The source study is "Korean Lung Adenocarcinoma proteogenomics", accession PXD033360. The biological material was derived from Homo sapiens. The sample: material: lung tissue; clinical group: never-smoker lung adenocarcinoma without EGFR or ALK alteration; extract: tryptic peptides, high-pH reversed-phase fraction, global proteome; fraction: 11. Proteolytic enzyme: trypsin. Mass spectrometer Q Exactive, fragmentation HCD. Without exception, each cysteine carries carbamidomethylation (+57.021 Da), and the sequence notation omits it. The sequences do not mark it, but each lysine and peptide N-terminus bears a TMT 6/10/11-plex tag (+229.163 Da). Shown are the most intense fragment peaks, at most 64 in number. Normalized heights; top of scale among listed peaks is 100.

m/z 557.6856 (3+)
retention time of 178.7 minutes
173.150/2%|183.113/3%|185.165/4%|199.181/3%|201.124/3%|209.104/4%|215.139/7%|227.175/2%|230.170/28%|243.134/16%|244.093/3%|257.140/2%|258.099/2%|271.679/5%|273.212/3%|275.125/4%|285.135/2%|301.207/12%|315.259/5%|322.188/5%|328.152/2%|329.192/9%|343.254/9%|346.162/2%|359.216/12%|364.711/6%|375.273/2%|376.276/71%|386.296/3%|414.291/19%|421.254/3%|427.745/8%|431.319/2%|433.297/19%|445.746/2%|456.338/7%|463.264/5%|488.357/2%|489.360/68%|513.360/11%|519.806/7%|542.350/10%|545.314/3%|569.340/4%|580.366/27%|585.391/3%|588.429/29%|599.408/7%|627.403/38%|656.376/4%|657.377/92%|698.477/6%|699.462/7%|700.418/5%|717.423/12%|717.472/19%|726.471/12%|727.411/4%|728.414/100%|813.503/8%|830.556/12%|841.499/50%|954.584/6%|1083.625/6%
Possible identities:
1) AIQDAILEVLK | 0.99
Modifications: only the fixed ones | Elemental formula: C71[13C]8H137N15[15N]2O21 | Monoisotopic mass: 1670.0384 Da | Source protein: Dynein axonemal assembly factor 5 (DNAAF5, Q86Y56) | Position in protein: 804-814 | Organism: Homo sapiens | Precursor neutral mass: 1670.035 Da | Residues the ladder does not order: none
Peak annotations:
| m/z | ion |
|---|---|
| 199.181 | internal-IL-CO |
| 215.139 | internal-LE-CO |
| 227.175 | internal-IL |
| 230.170 | tag ion |
| 243.134 | internal-LE |
| 244.093 | internal-QD |
| 273.212 | a1 |
| 301.207 | b1 |
| 376.276 | y1 |
| 386.296 | a2 |
| 414.291 | b2 |
| 489.360 | y2 |
| 542.350 | b3 |
| 588.429 | y3 |
| 657.377 | b4 |
| 699.462 | y4-H2O |
| 700.418 | a5 |
| 717.472 | y4 |
| 728.414 | b5 |
| 813.503 | a6 |
| 830.556 | y5 |
| 841.499 | b6 |
| 954.584 | b7 |
| 1083.625 | b8 |